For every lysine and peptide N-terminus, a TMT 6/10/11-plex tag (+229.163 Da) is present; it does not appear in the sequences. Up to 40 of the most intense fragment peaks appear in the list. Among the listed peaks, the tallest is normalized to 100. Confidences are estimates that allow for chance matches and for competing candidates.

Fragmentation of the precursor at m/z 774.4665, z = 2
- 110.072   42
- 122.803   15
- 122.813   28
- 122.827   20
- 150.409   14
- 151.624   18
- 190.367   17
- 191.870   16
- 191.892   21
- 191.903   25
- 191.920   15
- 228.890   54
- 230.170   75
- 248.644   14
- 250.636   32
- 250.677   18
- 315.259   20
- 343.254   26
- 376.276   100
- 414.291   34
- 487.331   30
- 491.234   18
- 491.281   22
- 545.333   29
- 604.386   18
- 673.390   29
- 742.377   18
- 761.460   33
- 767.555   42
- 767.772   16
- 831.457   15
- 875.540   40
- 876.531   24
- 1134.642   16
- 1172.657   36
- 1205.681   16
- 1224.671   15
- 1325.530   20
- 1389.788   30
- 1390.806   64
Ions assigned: y1+ 376.28; y3+ 604.39; y6+ 875.54; y8+ 1134.64; y9+ 1205.68; b1+ 343.25; b2+ 414.29; b3+ 545.33; b4+ 673.39; b6+ 831.46; b9+ 1172.66; a1+ 315.26; intact tag 230.17
Top candidate: LAMQTGILDK
Confidence: 0.99
Mods: only the fixed ones | Calculated mass: 1546.9158 Da | Error: +1.7 ppm | Backbone bonds with an ion: 7 of 9 | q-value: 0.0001 | Residues whose order the peaks leave open: T5-G6, L8-D9

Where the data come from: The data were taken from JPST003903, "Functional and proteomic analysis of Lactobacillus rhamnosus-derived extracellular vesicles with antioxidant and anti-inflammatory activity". The sample was taken from Lacticaseibacillus rhamnosus. Sample conditions: strain: BS-Pro-8 (KCTC 15876BP); material: bacterial vesicles (extracellular vesicles and cell-derived vesicles, pooled); method: TMT 6-plex, nano-LC C18, Orbitrap Exploris 480; tmt channels: extracellular vesicles and cell-derived vesicles. Proteins were subjected to digestion with trypsin. The data were collected using HCD fragmentation.